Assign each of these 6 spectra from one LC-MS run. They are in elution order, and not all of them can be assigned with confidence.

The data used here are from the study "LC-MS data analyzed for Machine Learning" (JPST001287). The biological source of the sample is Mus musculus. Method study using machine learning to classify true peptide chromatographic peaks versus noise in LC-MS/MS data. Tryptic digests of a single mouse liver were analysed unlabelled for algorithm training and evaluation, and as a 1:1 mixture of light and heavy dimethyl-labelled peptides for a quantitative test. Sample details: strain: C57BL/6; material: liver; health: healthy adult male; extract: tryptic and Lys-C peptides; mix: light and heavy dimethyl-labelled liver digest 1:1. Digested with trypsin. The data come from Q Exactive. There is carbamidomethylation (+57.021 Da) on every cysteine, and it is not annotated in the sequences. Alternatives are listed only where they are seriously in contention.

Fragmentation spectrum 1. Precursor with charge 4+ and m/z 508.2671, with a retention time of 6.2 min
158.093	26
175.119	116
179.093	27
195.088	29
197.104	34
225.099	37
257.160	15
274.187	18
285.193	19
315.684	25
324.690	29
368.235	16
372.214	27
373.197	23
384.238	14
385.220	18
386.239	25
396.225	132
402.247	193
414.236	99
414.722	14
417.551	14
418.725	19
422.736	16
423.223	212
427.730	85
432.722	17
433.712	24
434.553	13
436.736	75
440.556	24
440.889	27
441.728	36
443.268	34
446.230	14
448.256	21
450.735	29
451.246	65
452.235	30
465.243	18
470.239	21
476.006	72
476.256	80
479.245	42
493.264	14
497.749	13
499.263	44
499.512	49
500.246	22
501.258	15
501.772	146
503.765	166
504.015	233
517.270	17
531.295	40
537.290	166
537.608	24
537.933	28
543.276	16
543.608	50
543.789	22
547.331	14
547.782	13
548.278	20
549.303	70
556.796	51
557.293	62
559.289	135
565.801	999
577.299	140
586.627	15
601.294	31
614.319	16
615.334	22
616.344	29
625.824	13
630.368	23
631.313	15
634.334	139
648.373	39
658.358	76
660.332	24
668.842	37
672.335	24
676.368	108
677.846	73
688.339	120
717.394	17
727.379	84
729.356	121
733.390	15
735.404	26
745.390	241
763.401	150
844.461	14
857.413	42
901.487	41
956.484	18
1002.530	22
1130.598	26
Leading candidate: EGAK[Dimethyl]YVSHGATGK[Dimethyl]GNDQVR, probability 85% / something else, probability 15%
Chemical formula: C86H140N28O29; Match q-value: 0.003
Peak annotations: 158.093 [y1-NH3], 175.119 [y1], 195.088 [internal HG], 197.104 [internal SH-CO], 225.099 [internal SH], 257.160 [y2-NH3], 274.187 [y2], 285.193 [internal GAK[Dimethyl]], 373.197 [b7-H2O++], 384.238 [y3-H2O], 385.220 [y3-NH3], 386.239 [a4], 396.225 [b4-H2O], 402.247 [y3], 414.236 [b4], 422.736 [y7++], 423.223 [y12+++], 441.728 [b8-H2O++], 448.256 [internal GAK[Dimethyl]Y], 450.735 [b8++], 451.246 [y8++], 452.235 [y13+++], 470.239 [b9-H2O++], 476.006 [y18++++], 476.256 [y18++++ 13C], 479.245 [b9++], 499.263 [y4-H2O], 500.246 [y4-NH3], 501.772 [y9++], 503.765 [precursor-H2O++++], 504.015 [precursor-NH3++++], 517.270 [y4], 537.290 [y10++], 543.608 [b16+++], 549.303 [a5], 556.796 [y11-H2O++], 557.293 [y11-NH3++], 559.289 [b5-H2O], 565.801 [y11++], 577.299 [b5], 615.334 [y17+++], 631.313 [y5], 634.334 [y12++], 648.373 [a6], 658.358 [b6-H2O], 668.842 [y13-H2O++], 676.368 [b6], 677.846 [y13++], 688.339 [y6], 727.379 [y14++], 735.404 [a7], 745.390 [b7-H2O], 763.401 [b7], 844.461 [y7], 901.487 [y8], 1002.530 [y9], 1130.598 [y11]

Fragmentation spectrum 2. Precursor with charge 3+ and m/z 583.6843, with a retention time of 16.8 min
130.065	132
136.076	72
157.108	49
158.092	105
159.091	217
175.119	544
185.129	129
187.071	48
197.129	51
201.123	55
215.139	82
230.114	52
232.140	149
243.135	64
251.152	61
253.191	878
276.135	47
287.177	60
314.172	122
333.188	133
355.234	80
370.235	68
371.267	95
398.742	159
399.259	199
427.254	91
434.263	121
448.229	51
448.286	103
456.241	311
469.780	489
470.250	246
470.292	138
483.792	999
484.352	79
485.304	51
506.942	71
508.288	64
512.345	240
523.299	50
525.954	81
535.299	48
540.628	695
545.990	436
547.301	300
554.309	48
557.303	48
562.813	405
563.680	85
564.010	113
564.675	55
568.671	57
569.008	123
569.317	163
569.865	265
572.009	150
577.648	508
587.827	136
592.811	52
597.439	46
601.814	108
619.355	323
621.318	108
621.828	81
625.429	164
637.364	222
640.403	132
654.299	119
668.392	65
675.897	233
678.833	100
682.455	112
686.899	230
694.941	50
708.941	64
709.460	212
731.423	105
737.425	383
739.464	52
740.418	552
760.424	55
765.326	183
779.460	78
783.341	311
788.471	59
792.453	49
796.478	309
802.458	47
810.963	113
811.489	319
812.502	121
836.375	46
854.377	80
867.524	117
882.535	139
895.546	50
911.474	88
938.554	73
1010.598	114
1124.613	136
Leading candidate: LK[Dimethyl]ELIGEAAGK[Dimethyl]LHTGR, probability 90%
Chemical formula: C78H137N23O22; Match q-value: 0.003
Peak annotations: 157.108 [y1-H2O], 158.092 [y1-NH3], 175.119 [y1], 187.071 [internal GE], 215.139 [internal EL-CO], 232.140 [y2], 243.135 [internal EL], 251.152 [internal LH], 253.191 [b2-NH3], 333.188 [y3], 370.235 [y6++], 371.267 [a3], 398.742 [y7++], 399.259 [b3], 434.263 [y8++], 469.780 [y9++], 470.250 [y4], 484.352 [a4], 512.345 [b4], 545.990 [y15+++], 554.309 [y11-NH3++], 562.813 [y11++], 597.439 [a5], 619.355 [y12++], 625.429 [b5], 640.403 [b12++], 675.897 [y13++], 682.455 [b6], 708.941 [b13++], 731.423 [y14-H2O++], 739.464 [y6], 740.418 [y14++], 779.460 [y7-NH3], 796.478 [y7], 811.489 [b7], 867.524 [y8], 882.535 [b8], 938.554 [y9], 1010.598 [b10], 1124.613 [y11]

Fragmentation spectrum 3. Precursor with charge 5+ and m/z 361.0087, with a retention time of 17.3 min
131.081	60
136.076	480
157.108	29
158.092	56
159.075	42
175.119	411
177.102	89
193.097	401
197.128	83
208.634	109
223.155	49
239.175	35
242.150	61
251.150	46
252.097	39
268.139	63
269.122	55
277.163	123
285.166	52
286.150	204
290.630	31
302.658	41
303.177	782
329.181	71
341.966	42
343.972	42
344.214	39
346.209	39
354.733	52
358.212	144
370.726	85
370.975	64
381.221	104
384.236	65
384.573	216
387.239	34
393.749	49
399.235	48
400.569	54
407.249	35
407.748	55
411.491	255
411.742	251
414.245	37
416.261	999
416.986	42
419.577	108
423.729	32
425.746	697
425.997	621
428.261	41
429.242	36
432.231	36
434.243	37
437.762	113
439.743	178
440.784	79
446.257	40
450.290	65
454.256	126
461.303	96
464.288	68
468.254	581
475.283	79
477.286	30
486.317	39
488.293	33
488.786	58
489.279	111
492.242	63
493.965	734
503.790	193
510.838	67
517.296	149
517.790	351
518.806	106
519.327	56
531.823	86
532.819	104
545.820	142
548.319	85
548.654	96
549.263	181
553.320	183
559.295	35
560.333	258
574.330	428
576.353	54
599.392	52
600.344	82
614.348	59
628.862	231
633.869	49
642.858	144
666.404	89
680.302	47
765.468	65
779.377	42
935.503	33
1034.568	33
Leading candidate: TGYGK[Dimethyl]DMVK[Dimethyl]VLHIQR, probability 85% / something else, probability 15%
Chemical formula: C81H137N23O21S; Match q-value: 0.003
Peak annotations: 131.081 [a2], 136.076 [immonium Y], 157.108 [y1-H2O], 158.092 [y1-NH3], 159.075 [b2], 175.119 [y1], 208.634 [y3++], 277.163 [y4++], 285.166 [y2-H2O], 286.150 [y2-NH3], 303.177 [y2], 329.181 [internal GK[Dimethyl]D], 384.573 [y9+++], 387.239 [internal MVK[Dimethyl]], 399.235 [y3-NH3], 416.261 [y3], 461.303 [y7++], 492.242 [internal YGK[Dimethyl]D], 493.965 [y12+++], 510.838 [y8++], 548.319 [y13+++], 548.654 [y13+++ 13C], 553.320 [y4], 576.353 [y9++], 633.869 [y10++], 666.404 [y5], 765.468 [y6]

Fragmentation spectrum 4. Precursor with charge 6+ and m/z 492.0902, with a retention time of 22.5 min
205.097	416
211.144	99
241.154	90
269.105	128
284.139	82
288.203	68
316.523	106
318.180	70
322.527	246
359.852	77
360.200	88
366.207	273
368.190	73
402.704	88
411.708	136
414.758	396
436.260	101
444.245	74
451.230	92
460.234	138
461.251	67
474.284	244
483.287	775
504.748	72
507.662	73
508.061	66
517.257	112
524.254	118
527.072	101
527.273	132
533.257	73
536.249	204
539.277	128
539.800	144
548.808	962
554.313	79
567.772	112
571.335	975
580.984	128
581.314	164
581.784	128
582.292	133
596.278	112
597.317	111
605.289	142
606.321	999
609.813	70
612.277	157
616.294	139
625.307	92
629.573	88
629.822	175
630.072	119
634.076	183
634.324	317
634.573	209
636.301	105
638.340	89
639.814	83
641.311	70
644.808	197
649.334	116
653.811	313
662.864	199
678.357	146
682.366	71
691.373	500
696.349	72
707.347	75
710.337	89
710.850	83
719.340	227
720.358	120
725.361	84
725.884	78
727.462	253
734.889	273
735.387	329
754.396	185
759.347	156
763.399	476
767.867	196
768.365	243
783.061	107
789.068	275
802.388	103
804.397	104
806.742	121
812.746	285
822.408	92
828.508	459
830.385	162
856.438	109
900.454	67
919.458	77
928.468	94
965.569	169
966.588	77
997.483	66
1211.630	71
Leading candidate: GFLPPASEK[Dimethyl]HGSWGSGLDMHTK[Dimethyl]PWIR, probability 80% / something else, probability 20%
Peak annotations: 205.097 [b2], 211.144 [internal LP], 269.105 [internal MH], 284.139 [internal PW], 288.203 [y2], 318.180 [b3], 322.527 [y7+++], 366.207 [y8+++], 414.758 [y6++], 444.245 [internal ASEK[Dimethyl]], 461.251 [y11+++], 474.284 [y3], 483.287 [y7++], 539.800 [y8-H2O++], 548.808 [y8++], 554.313 [y4-NH3], 571.335 [y4], 597.317 [y9-H2O++], 606.321 [y9++], 609.813 [b12-H2O++], 662.864 [y10++], 678.357 [internal PASEK[Dimethyl]H], 682.366 [y11-H2O++], 691.373 [y11++], 725.884 [y12-H2O++], 727.462 [y5], 734.889 [y12++], 735.387 [y12++ 13C], 754.396 [y13-H2O++], 763.399 [y13++], 789.068 [y20+++], 812.746 [y21+++], 828.508 [y6], 856.438 [y14++], 919.458 [y16-H2O++], 928.468 [y16++], 965.569 [y7], 1211.630 [y9]

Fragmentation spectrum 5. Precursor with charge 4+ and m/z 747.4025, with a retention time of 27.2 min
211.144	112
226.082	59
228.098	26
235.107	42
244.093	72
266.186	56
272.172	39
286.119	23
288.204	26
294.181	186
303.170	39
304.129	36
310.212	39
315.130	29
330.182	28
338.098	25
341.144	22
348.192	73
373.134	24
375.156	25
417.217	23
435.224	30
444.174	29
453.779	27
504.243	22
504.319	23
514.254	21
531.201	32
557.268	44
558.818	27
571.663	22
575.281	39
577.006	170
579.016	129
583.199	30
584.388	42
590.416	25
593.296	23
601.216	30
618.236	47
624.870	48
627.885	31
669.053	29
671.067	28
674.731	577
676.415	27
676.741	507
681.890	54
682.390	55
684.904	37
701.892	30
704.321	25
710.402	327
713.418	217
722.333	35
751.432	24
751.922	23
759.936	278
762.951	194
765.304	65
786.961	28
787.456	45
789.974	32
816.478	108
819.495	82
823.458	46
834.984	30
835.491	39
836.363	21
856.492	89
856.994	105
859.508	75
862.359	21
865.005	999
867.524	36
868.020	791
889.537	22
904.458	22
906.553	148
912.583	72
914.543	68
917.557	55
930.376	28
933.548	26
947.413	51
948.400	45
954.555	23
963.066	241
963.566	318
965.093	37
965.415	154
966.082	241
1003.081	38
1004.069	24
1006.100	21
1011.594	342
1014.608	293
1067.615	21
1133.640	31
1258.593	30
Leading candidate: SLFSSAENEPPVPLVGNWRPPQPVK[Dimethyl]GR, probability 85% / something else, probability 15%
Chemical formula: C136H212N38O38; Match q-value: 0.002
Peak annotations: 211.144 [internal PL], 226.082 [internal EN-H2O], 235.107 [internal FS], 244.093 [internal EN], 294.181 [internal PPV], 310.212 [internal VPL], 315.130 [internal AEN], 330.182 [b3-H2O], 341.144 [internal NEP], 348.192 [b3], 373.134 [internal ENE], 417.217 [b4-H2O], 435.224 [b4], 444.174 [internal AENE], 453.779 [y8++], 504.243 [b5-H2O], 504.319 [internal PPVPL], 514.254 [internal GNWR], 575.281 [b6-H2O], 577.006 [y15+++], 584.388 [y5], 593.296 [b6], 624.870 [y10++], 674.731 [y18+++], 681.890 [y11++], 682.390 [y11++ 13C], 701.892 [y12-NH3++], 704.321 [b7-H2O], 710.402 [y12++], 722.333 [b7], 759.936 [y13++], 816.478 [y14++], 856.492 [y15-NH3++], 856.994 [y15-NH3++ 13C], 865.005 [y15++], 906.553 [y8], 914.543 [y16++], 947.413 [b9-H2O], 948.400 [b9-NH3], 954.555 [y17-NH3++], 963.066 [y17++], 963.566 [y17++ 13C], 965.415 [b9], 1003.081 [y18-NH3++], 1011.594 [y18++], 1258.593 [b12]

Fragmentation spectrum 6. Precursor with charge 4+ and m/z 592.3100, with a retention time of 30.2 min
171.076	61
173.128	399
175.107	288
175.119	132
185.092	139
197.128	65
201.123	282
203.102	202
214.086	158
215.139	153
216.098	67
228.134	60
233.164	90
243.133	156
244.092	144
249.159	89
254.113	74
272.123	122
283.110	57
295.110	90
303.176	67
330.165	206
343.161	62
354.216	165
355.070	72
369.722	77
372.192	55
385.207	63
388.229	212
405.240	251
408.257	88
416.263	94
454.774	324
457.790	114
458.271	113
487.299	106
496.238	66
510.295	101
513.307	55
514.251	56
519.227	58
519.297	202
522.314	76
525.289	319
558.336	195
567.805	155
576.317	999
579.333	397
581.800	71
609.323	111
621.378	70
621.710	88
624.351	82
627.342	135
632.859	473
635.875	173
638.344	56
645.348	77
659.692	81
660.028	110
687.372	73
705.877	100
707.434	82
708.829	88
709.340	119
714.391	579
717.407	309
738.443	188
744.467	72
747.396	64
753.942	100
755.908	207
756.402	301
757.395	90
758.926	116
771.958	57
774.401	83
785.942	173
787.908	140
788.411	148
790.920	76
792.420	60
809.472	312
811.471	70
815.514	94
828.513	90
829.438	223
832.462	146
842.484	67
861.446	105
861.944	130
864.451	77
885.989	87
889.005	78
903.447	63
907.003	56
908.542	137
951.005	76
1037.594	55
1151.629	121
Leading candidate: TTSLELFM[Oxidation]YLNEVAGK[Dimethyl]HGVGR, probability 90%
Chemical formula: C105H168N28O32S; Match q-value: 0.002
Peak annotations: 173.128 [internal SL-CO], 175.107 [a2], 175.119 [y1], 185.092 [b2-H2O], 201.123 [internal SL], 203.102 [b2], 215.139 [internal LE-CO], 216.098 [internal NE-CO], 228.134 [internal LN], 243.133 [internal LE], 244.092 [internal NE], 272.123 [b3-H2O], 295.110 [internal FM[Oxidation]], 330.165 [internal SLE], 343.161 [internal NEV], 369.722 [y7++], 385.207 [b4-H2O], 388.229 [y4], 405.240 [y8++], 454.774 [y9++], 510.295 [y10-H2O++], 514.251 [b5-H2O], 519.297 [y10++], 525.289 [y5], 567.805 [y11-NH3++], 576.317 [y11++], 624.351 [y12-NH3++], 632.859 [y12++], 645.348 [b6], 705.877 [y13-NH3++], 714.391 [y13++], 738.443 [y7], 755.908 [y14-CH4SO++], 774.401 [b7-H2O], 787.908 [y14++], 788.411 [y14++ 13C], 792.420 [b7], 809.472 [y8], 829.438 [y15-CH4SO++], 861.446 [y15++], 861.944 [y15++ 13C], 908.542 [y9], 1037.594 [y10], 1151.629 [y11]